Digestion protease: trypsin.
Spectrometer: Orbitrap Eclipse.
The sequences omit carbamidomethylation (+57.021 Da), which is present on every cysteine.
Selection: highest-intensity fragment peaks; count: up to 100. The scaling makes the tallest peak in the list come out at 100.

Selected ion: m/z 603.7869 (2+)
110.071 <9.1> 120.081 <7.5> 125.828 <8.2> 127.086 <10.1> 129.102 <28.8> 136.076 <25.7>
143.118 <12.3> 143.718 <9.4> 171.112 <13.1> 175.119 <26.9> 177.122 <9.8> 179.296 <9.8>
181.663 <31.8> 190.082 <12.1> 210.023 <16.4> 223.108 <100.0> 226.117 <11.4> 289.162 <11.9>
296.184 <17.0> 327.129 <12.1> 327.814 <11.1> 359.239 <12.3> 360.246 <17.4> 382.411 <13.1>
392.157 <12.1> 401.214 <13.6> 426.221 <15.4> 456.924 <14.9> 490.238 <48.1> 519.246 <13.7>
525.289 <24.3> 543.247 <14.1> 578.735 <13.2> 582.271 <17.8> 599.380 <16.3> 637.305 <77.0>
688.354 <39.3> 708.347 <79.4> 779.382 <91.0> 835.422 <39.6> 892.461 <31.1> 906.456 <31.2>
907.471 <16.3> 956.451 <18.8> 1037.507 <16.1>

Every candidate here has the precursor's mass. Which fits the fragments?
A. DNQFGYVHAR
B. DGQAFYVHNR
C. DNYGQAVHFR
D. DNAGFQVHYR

DGQAFYVHNR, labeled B. Count the b and y ions that match: 1 for A, 7 for B, 1 for C and 2 for D.

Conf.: very high
Fragment assignments:
- imm(H), 110.071
- imm(F), 120.081
- imm(Y), 136.076
- y1, 175.119
- y2, 289.162
- y3, 426.221
- y4, 525.289
- y5, 688.354
- y6, 835.422
- y7, 906.456